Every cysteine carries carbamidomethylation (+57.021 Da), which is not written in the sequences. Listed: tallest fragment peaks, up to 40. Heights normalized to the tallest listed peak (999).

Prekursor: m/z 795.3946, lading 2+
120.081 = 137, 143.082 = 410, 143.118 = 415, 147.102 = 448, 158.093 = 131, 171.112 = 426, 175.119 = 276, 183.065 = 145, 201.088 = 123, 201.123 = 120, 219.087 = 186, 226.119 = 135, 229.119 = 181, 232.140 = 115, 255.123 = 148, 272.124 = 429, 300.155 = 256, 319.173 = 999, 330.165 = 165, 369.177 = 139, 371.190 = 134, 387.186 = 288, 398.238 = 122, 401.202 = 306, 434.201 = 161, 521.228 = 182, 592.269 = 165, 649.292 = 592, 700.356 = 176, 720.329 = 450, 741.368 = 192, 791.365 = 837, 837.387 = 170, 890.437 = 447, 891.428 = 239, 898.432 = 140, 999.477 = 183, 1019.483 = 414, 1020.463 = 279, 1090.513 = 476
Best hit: AVTDLAEVAAGASDGSR
Estimated probability: 99%
Share of listed intensity explained: 73%; Bond coverage: 13 of 16; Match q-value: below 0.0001; Protein match: Uncharacterized protein (CHLRE_16g654800v5, A0A2K3CT47); Location: 2666-2682; Measured neutral mass: 1588.775 Da; Order not shown by the fragments: A1-V2, T3-D4, G15-S16
Peak identities:
mz,ion
175.12,y1+
319.17,y3+
434.20,y4+
521.23,y5+
592.27,y6+
649.29,y7+
720.33,y8+
791.37,y9+
890.44,y10+
1019.48,y11+
1090.51,y12+
171.11,b2+
387.19,b4+
700.36,b7+
158.09,y1-NH3+
369.18,b4-H2O+
143.12,a2+
143.08,internal AA
201.09,internal AE
201.12,internal VT
229.12,internal DL
300.16,internal DLA
330.17,internal TDL
371.19,internal AEVA
401.20,internal TDLA

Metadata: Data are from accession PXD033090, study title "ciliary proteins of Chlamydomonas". The sample comes from Chlamydomonas reinhardtii. The protease used was trypsin. MS/MS on Q Exactive HF, fragmentation by HCD.